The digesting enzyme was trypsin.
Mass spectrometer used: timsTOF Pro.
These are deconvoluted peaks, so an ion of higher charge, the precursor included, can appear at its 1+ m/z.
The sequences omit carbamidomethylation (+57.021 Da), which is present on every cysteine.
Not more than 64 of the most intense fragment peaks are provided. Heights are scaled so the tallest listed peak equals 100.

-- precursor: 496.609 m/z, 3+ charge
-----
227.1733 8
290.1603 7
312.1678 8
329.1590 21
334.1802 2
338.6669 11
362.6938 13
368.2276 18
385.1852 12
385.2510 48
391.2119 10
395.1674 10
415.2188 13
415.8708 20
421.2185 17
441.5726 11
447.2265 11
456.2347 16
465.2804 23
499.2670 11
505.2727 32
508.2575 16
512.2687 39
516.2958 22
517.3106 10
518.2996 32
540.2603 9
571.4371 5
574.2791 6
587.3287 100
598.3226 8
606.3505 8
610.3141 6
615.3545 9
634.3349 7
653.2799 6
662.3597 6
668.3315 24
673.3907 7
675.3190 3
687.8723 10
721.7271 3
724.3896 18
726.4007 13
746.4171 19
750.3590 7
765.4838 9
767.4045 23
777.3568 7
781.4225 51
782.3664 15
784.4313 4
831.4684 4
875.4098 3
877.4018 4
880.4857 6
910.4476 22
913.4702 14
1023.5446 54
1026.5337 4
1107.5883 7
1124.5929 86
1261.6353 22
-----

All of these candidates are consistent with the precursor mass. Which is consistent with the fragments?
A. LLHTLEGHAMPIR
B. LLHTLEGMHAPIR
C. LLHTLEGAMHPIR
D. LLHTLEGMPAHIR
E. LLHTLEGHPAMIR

Answer: A (LLHTLEGHAMPIR).

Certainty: firm, 99%
Matched peaks:
ion	m/z
b2	227.1733
y6(2+)	362.6938
y3-NH3	368.2276
y3	385.2510
y7(2+)	391.2119
EGHA internal	395.1674
y11(3+)	421.2185
y8-NH3(2+)	447.2265
b4	465.2804
y4-NH3	499.2670
y9(2+)	512.2687
y4	516.2958
y5	587.3287
y12(2+)	687.8723
y6	724.3896
b7-H2O	746.4171
y7	781.4225
y8	910.4476
y9	1023.5446
y10	1124.5929
y11	1261.6353